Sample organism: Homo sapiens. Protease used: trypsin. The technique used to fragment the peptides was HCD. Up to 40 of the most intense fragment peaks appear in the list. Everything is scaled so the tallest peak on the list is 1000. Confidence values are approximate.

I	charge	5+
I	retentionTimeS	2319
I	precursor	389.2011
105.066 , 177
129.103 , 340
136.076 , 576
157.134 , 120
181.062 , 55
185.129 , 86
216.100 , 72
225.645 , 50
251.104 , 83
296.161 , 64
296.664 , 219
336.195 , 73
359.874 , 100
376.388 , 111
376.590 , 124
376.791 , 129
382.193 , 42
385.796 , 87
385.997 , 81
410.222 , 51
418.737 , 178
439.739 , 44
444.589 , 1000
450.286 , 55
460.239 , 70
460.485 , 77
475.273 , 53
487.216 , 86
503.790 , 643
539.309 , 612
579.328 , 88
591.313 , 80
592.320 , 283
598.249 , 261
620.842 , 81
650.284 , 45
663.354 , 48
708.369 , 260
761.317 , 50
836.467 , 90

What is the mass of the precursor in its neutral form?
1940.969 Da, calculated as (m/z − 1.00728) × 5.

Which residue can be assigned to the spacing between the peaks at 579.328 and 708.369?
It works out to 129.041, which fits glutamate (E) (residue mass 129.043).

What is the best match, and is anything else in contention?
#1 SQNKEDYAGLKEEFRK - 99%

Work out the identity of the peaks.
503.79 (y8(2+)), 539.31 (y9(2+)), 136.08 (imm Y), 129.10 (y1-H2O), 708.37 (y5), 418.74 (y6(2+)), 359.87 (y9(3+)), 836.47 (y6), 579.33 (y4), 385.80 (p-NH3(5+)), 487.22 (int. NKED), 386.00 (p-NH3(5+)+i), 620.84 (y10(2+)), 336.20 (y8(3+)), 216.10 (b2), 450.29 (y3), 410.22 (y6-NH3(2+)), 225.65 (y3(2+))

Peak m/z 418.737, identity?
The signal at m/z 418.737 is annotated y6(2+): the last 6 residues (KEEFRK), charge 2+.